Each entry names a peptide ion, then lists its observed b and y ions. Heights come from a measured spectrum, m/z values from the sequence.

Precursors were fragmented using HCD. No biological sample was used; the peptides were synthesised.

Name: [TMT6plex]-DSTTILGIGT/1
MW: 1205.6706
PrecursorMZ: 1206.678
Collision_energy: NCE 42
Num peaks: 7
345.197 450 b1
432.229 350 b2
533.277 689 b3
634.325 999 b4
747.409 260 b5
860.493 90 b6
917.514 70 b7

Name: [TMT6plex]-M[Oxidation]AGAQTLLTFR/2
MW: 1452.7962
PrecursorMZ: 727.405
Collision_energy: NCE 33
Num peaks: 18
175.119 999 y1
322.187 190 y2
377.206 539 b1
423.235 170 y3
448.243 120 b2
536.319 170 y4
576.301 80 b4
649.403 250 y5
704.360 140 b5
750.451 140 y6
805.408 160 b6
878.509 180 y7
918.492 210 b7
949.547 140 y8
1006.568 549 y9
1031.576 100 b8
1077.605 909 y10
1132.623 140 b9

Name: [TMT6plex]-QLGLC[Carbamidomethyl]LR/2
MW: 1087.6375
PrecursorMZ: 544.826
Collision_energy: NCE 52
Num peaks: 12
175.119 839 y1
281.163 50 y4++
288.203 130 y2
358.229 959 b1
448.234 70 y3
471.313 380 b2
528.334 999 b3
561.318 30 y4
618.339 70 y5
641.418 160 b4
731.423 60 y6
801.449 10 b5

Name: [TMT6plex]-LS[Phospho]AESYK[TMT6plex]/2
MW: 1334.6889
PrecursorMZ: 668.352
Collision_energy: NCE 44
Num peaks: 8
343.254 819 b1
376.276 999 y1
510.253 30 b2
539.339 360 y2
626.371 490 y3
710.332 20 b4
755.414 130 y4
826.451 130 y5

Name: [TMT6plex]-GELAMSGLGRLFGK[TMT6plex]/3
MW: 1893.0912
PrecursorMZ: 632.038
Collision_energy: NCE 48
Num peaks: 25
287.192 270 b1
376.276 270 y1
416.234 949 b2
433.297 699 y2
453.790 20 y6++
510.332 20 y7++
529.318 689 b3
538.843 20 y8++
580.366 539 y3
582.359 60 y9++
600.355 999 b4
647.879 20 y10++
683.397 30 y11++
693.450 230 y4
731.396 300 b5
739.939 30 y12++
804.461 10 y13++
818.428 160 b6
875.449 280 b7
988.534 50 b8
1045.555 40 b9
1076.678 20 y8
1163.710 30 y9
1294.750 20 y10
1365.787 20 y11

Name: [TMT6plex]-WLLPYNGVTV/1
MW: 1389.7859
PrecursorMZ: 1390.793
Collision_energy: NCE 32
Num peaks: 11
416.250 440 b1
529.334 819 b2
642.418 999 b3
739.470 40 b4
749.383 110 y7
862.467 30 y8
902.534 60 b5
1016.577 70 b6
1073.598 100 b7
1172.667 70 b8
1273.714 30 b9

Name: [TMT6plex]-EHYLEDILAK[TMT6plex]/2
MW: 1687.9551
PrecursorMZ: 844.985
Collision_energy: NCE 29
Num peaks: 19
359.213 649 b1
376.276 569 y1
447.313 549 y2
496.272 539 b2
560.397 519 y3
659.335 549 b3
665.882 450 y9++
673.481 959 y4
772.419 460 b4
788.508 450 y5
901.462 440 b5
917.551 509 y6
1016.489 999 b6
1030.635 579 y7
1129.573 360 b7
1193.698 569 y8
1242.657 460 b8
1313.694 360 b9
1330.757 549 y9

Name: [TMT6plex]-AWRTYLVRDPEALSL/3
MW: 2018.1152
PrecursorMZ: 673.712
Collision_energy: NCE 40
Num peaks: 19
132.102 728 y1
219.134 999 y2
301.207 356 b1
322.198 237 b3++
372.721 51 b4++
454.253 102 b5++
487.287 203 b2
510.795 237 b6++
560.329 288 b7++
629.350 102 y6
638.380 203 b8++
643.388 68 b3
688.875 237 y12++
695.893 491 b9++
744.435 51 b4
766.925 51 y13++
808.941 356 b11++
844.460 169 b12++
1119.651 51 b7

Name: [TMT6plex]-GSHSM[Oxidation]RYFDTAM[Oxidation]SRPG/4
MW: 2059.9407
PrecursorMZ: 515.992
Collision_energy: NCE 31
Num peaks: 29
173.092 140 y2
256.145 140 b3++
282.134 60 y5++
299.661 50 b4++
301.155 20 b6+++
317.652 70 y6++
329.193 50 y3
355.510 20 b7+++
368.176 30 y7++
374.224 50 b2
404.532 10 b8+++
416.225 480 y4
442.875 460 b9+++
451.229 20 b6++
476.557 350 b10+++
500.236 999 b11+++
511.283 60 b3
549.248 40 b12+++
563.261 599 y5
606.295 30 b8++
630.293 30 b14+++
634.298 150 y6
663.809 300 b9++
714.332 260 b10++
732.324 20 y12++
735.345 100 y7
749.851 150 b11++
775.840 60 y13++
850.372 20 y8